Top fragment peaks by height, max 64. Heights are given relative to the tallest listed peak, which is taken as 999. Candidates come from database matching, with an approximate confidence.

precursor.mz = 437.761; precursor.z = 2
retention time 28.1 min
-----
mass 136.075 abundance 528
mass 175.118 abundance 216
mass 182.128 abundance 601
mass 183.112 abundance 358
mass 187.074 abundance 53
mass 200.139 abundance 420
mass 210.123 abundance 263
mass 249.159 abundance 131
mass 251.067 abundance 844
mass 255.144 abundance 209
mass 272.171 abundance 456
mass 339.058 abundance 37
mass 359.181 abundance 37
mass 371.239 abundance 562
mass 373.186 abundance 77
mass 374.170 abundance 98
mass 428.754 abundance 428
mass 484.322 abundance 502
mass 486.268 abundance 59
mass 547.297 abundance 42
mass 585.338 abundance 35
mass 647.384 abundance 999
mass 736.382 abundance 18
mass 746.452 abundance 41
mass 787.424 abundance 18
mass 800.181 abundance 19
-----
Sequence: QVYLVPR 99%
Chemical formula: C41H67N11O10; Calculated monoisotopic mass: 873.5072 Da; Protein's organism: Mycolicibacterium smegmatis; Measured neutral mass: 873.507 Da; Order taken from the database: none
Peak identities:
  175.118 y(1) +R
  272.171 y(2) +P
  371.239 y(3) +V
  484.322 y(4) +L
  647.384 y(5) +Y
  746.452 y(6) +V
  255.144 y(2)-NH3
  210.123 b(2)-H2O
  373.186 b(3)-H2O
  374.170 b(3)-NH3
  486.268 b(4)-H2O
  585.338 b(5)-H2O
  200.139 a(2)
  428.754 precursor-H2O++
  136.075 immonium Y

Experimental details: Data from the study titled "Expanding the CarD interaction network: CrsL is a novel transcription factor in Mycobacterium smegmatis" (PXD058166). The sample was prepared from Mycolicibacterium smegmatis. Experimental condition: material: cells; genotype: ApeB-FLAG; treatment: anhydrotetracycline induction; dose: 10 ng/mL anhydrotetracycline; time: stationary phase (24 h); medium: Middlebrook 7H9 with 0.2% glycerol and 0.05% Tween 80; extract: anti-FLAG immunoprecipitation eluate. Digestion: trypsin. Instrument and fragmentation method: Orbitrap Fusion Lumos, HCD.